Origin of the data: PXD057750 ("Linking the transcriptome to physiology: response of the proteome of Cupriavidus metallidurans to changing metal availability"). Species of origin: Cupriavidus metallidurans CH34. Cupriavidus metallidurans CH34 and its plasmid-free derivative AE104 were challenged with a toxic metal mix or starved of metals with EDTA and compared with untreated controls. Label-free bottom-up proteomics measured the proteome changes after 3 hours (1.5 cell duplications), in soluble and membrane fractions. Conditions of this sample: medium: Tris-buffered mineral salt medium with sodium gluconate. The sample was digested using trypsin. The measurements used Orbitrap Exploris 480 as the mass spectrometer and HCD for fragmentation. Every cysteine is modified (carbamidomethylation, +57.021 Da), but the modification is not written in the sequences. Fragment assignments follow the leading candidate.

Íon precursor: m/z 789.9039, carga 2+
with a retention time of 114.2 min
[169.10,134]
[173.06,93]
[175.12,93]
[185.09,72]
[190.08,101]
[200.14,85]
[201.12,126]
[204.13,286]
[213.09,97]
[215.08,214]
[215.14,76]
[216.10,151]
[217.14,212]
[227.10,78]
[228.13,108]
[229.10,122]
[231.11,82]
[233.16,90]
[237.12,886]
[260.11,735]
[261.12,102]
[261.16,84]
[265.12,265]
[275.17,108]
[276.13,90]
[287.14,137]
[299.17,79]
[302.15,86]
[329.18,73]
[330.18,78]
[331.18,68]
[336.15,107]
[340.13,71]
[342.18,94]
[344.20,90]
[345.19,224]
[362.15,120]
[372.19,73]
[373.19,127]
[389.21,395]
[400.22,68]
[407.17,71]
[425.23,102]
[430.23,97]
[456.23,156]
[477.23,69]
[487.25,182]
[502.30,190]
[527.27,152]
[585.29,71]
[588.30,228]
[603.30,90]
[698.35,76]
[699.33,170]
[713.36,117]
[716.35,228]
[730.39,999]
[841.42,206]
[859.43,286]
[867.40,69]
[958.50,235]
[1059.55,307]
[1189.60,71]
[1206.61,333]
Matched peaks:
204.13	y2
275.17	y3
389.21	y4
730.39	y7
859.43	y8
958.50	y9
1059.55	y10
1206.61	y11
260.11	b3
373.19	b4
372.19	y4-17
713.36	y7-17
841.42	y8-18
603.30	b6-18
345.19	a4
200.14	internal IN-28
201.12	internal TV
227.10	internal EP
228.13	internal IN
229.10	internal PM
233.16	internal IF-28
261.16	internal IF
302.15	internal GMI
342.18	internal PMI
456.23	internal PMIN
477.23	internal FTVE
527.27	internal PMINA
Hits:
* AGMIFTVEPMINAGK: 99%
Mods: none
Chemical formula: C70H115N17O20S2
Intensity explained: 53%
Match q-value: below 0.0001
Taxon: Cupriavidus metallidurans
Precursor neutral mass: 1577.793 Da
Residues the ladder does not order: A1-M3, P9-I11, G14-K15